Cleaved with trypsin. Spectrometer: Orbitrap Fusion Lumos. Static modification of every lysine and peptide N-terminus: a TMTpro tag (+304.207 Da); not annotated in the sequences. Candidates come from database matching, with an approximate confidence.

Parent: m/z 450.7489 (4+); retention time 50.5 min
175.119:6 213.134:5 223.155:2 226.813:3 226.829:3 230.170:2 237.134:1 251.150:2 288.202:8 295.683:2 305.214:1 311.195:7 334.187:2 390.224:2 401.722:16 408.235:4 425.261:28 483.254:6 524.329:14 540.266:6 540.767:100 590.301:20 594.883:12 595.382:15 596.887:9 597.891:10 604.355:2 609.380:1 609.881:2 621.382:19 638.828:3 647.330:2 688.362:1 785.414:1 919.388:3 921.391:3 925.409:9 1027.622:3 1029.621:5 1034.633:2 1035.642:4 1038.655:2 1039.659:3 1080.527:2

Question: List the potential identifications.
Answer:
1. ERPDYDVPVHLR - 0.99

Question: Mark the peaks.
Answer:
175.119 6 y1
213.134 5 y3 2+
223.155 2 int. HL-CO
226.813 3 none
226.829 3 none
230.170 2 none
237.134 1 int. VH
251.150 2 int. HL
288.202 8 y2
295.683 2 b2 2+
305.214 1 tag ion
311.195 7 y5 2+
334.187 2 int. PVH
390.224 2 none
401.722 16 b4 2+
408.235 4 y3-NH3
425.261 28 y3
483.254 6 b5 2+
524.329 14 y4
540.266 6 none
540.767 100 b6 2+
590.301 20 b7 2+
594.883 12 none
595.382 15 none
596.887 9 none
597.891 10 none
604.355 2 y5-NH3
609.380 1 none
609.881 2 none
621.382 19 y5
638.828 3 b8 2+
647.330 2 none
688.362 1 b9 2+
785.414 1 b4-NH3
919.388 3 none
921.391 3 none
925.409 9 none
1027.622 3 none
1029.621 5 none
1034.633 2 none
1035.642 4 none
1038.655 2 none
1039.659 3 none
1080.527 2 b6

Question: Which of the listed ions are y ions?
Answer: y1, y2, y3, y4 and y5.

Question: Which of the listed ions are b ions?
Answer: b2, b4, b5, b6, b7, b8 and b9.